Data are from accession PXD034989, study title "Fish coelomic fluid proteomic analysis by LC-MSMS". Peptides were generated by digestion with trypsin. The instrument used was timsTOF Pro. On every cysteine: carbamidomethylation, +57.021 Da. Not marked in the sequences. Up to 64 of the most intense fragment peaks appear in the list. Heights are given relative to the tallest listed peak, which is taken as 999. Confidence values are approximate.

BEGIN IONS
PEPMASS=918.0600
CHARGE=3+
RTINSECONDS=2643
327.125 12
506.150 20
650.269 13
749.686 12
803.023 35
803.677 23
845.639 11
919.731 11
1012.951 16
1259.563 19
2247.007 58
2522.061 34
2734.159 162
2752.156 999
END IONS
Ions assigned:
b4: 506.150
y10^2+: 650.269
y20^3+: 803.023
y19: 2247.007
y21: 2522.061
precursor: 2752.156
Peptide call: ETDCPAGGDKVWHECDYLQQTDK (low, 60%); else something else (low, 40%)
Precursor neutral mass: 2751.158 Da